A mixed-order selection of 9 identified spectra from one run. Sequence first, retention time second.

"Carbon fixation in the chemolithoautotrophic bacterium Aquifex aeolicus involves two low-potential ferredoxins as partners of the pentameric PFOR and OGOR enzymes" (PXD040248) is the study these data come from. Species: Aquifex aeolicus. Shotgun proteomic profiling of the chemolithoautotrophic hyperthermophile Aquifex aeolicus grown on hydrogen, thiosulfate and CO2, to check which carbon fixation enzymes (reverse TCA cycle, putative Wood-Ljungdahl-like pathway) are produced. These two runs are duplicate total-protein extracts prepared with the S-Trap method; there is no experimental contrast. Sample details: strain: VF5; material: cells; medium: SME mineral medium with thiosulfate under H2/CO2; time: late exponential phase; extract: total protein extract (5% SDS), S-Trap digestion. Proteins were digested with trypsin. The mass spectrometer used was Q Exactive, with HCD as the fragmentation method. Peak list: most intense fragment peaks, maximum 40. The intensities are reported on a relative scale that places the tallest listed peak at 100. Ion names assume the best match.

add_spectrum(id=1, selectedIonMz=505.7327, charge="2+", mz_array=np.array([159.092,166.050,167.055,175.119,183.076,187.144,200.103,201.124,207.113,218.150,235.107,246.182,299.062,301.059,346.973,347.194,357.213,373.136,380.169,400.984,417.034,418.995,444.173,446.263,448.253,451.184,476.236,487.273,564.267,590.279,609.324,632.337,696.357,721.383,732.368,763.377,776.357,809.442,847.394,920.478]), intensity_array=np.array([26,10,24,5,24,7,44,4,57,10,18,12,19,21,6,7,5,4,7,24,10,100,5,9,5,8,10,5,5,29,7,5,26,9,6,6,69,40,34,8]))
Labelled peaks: 159.092 immonium W | 201.124 y2-NH3 | 207.113 a2 | 218.150 y2 | 235.107 b2 | 347.194 y3 | 373.136 int. NEE | 380.169 y6-NH3^2+ | 444.173 int. NEEA | 476.236 y4 | 590.279 y5 | 776.357 y6 | 847.394 y7
Peptide: YAWNEEAK
Probability correct: 99%
Recorded at 48.9 min

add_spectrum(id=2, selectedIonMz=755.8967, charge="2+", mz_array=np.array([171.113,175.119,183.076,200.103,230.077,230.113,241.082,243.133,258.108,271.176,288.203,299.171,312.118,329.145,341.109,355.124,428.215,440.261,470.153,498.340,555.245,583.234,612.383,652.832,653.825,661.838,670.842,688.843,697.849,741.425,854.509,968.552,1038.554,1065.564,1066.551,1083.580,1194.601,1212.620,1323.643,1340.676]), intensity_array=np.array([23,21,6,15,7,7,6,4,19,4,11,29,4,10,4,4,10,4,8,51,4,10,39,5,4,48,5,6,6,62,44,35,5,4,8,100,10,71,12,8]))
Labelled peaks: 171.113 b2 | 175.119 y1 | 200.103 int. AQ | 230.077 int. N(+0.98)N | 230.113 int. QE-CO | 243.133 int. IE | 258.108 int. QE | 271.176 a3 | 288.203 y2 | 299.171 b3 | 329.145 int. AQE | 428.215 b4 | 498.340 y4 | 612.383 y5 | 661.838 y11-H2O^2+ | 670.842 y11^2+ | 697.849 y12-NH3^2+ | 741.425 y6 | 854.509 y7 | 968.552 y8 | 1065.564 y9-H2O | 1066.551 y9-NH3 | 1083.580 y9 | 1194.601 y10-H2O | 1212.620 y10 | 1323.643 y11-NH3 | 1340.676 y11
Peptide: VAQEN(+0.98)NIENPILR
Probability correct: 98%
Recorded at 85.2 min

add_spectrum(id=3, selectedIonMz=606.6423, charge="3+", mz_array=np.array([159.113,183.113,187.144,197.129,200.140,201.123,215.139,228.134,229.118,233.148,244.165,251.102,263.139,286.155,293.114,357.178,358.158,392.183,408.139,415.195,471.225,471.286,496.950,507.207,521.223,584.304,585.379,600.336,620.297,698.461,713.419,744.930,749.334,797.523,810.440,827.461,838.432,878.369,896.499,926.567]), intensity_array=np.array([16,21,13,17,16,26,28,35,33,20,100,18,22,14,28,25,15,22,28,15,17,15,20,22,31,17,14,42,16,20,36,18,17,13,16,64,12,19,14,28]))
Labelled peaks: 200.140 int. IN-CO | 201.123 a2 | 228.134 int. IN | 229.118 b2 | 244.165 y2 | 293.114 int. YE | 357.178 int. EIN | 358.158 int. EVE | 392.183 b3 | 408.139 int. DYE | 507.207 int. DYEV | 521.223 b4 | 600.336 y5 | 620.297 b5 | 713.419 y6 | 749.334 b6 | 810.440 y7-NH3 | 827.461 y7 | 878.369 b7
Peptide: IDYEVEEINLENIPK
Probability correct: 99%
Recorded at 130.1 min

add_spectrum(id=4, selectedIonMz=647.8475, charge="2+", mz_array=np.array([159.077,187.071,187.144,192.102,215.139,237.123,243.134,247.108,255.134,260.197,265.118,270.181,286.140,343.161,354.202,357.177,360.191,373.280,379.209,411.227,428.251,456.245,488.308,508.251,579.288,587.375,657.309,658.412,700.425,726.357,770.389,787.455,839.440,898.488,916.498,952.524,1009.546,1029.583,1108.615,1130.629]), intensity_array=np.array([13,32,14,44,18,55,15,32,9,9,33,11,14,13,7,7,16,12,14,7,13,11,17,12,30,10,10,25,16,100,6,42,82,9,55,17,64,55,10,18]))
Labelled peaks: 159.077 a2 | 187.071 b2 | 270.181 int. VGL | 286.140 b3 | 343.161 b4 | 379.209 y3 | 428.251 a5 | 456.245 b5 | 508.251 y4 | 579.288 y5 | 726.357 y6 | 839.440 y7 | 952.524 y8 | 1009.546 y9 | 1108.615 y10
Peptide: GEVGLIFAEFGR
Probability correct: 90%
Apparently also in the isolation window: YTLEEAVDLLK, 2+, precursor 647.35. Ions: 260.197 y2 | 265.118 b2 | 373.280 y3 | 488.308 y4 | 587.375 y5 | 658.412 y6 | 787.455 y7 | 916.498 y8 | 1029.583 y9 | 1130.629 y10
Recorded at 134.3 min

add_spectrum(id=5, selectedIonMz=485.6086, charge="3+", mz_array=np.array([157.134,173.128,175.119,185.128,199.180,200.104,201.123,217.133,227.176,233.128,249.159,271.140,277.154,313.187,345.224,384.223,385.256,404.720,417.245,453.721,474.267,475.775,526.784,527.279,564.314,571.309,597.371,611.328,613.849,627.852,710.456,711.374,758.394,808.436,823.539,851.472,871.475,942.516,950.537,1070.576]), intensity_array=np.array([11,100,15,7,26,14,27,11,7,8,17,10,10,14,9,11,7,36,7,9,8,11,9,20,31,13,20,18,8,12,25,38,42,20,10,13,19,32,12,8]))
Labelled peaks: 157.134 int. LA-CO | 173.128 a2 | 175.119 y1 | 185.128 int. LA | 200.104 int. AQ | 201.123 b2 | 271.140 int. AQA | 313.187 int. LAQ | 345.224 y3 | 384.223 int. LAQA | 474.267 y4 | 526.784 y9-H2O^2+ | 527.279 y9-NH3^2+ | 571.309 y10^2+ | 611.328 y5 | 627.852 y11^2+ | 758.394 y6 | 871.475 y7 | 942.516 y8 | 1070.576 y9
Peptide: TVLAQAIFHEGLR
Probability correct: 99%
Recorded at 111.4 min

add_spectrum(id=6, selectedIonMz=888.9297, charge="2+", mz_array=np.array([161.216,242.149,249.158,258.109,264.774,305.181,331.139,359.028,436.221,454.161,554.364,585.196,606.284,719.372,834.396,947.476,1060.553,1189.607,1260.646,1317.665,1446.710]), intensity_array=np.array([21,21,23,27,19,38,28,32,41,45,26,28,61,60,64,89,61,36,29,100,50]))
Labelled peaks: 258.109 int. QE | 331.139 b3 | 606.284 y6 | 719.372 y7 | 834.396 y8 | 947.476 y9 | 1060.553 y10 | 1189.607 y11 | 1260.646 y12 | 1317.665 y13 | 1446.710 y14
Peptide: MAQEGAEIIDIGGESTR
Probability correct: 90%
Recorded at 101.3 min

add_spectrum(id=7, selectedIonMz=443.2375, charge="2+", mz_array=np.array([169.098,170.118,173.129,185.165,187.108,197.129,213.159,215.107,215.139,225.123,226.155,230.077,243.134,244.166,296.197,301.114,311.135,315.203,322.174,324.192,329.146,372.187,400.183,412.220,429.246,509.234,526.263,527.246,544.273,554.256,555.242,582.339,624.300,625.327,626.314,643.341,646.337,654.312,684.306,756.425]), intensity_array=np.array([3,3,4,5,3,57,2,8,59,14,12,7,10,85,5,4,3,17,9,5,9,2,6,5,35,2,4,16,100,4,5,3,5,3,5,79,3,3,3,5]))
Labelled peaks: 169.098 int. AP | 185.165 int. LV-CO | 213.159 int. LV | 215.139 a2 | 225.123 b2-H2O | 226.155 y2-H2O | 230.077 int. DN | 243.134 b2 | 244.166 y2 | 301.114 int. DNA | 315.203 y3 | 322.174 y6^2+ | 324.192 b3-H2O | 329.146 int. VDN | 400.183 int. VDNA | 412.220 y4-NH3 | 429.246 y4 | 526.263 y5-H2O | 527.246 y5-NH3 | 544.273 y5 | 624.300 b6-H2O | 625.327 y6-H2O | 626.314 y6-NH3 | 643.341 y6 | 756.425 y7
Peptide: ELVDNAPK
Probability correct: 99%
Recorded at 27.2 min

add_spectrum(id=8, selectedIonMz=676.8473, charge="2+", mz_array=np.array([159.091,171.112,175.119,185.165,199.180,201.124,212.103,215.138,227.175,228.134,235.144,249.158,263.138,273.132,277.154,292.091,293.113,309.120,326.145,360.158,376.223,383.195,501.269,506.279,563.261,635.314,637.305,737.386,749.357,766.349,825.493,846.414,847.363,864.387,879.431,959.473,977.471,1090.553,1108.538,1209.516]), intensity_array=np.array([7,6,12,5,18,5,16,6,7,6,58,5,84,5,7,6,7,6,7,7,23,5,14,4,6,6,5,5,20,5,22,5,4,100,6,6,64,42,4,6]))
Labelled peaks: 175.119 y1 | 199.180 int. LI-CO | 201.124 int. VT | 227.175 int. LI | 235.144 a2 | 249.158 int. YL-CO | 263.138 b2 | 277.154 int. YL | 360.158 int. EMV | 376.223 b3 | 506.279 y4 | 635.314 y5 | 749.357 y6 | 847.363 y7-NH3 | 864.387 y7 | 977.471 y8 | 1090.553 y9
Peptide: VYLIN(+0.98)NEMVTR
Probability correct: 98%
Recorded at 100.4 min

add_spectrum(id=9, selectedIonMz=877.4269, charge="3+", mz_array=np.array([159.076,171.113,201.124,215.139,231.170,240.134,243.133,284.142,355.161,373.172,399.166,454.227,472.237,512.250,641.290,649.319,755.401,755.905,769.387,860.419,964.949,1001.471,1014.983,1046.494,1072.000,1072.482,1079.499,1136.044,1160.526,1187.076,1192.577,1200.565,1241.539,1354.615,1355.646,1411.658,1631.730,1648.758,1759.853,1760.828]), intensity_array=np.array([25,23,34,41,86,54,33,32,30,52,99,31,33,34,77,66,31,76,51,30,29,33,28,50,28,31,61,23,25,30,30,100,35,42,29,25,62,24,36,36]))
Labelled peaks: 159.076 b2 | 171.113 int. GL | 201.124 int. TV | 215.139 int. IE-CO | 231.170 y2 | 240.134 b3-H2O | 243.133 int. IE | 284.142 int. PW | 355.161 b4-H2O | 373.172 b4 | 399.166 int. PWD | 454.227 b5-H2O | 472.237 b5 | 512.250 int. PWDI | 641.290 int. PWDIE | 860.419 b9 | 1079.499 b20^2+ | 1136.044 b21^2+ | 1187.076 y21^2+ | 1200.565 b22^2+ | 1241.539 b12 | 1354.615 b13 | 1411.658 b14 | 1631.730 b16 | 1759.853 b17
Peptide: GTVDVSGLMHEDIGGYKPWDIEIV
Probability correct: 90%
Recorded at 141.2 min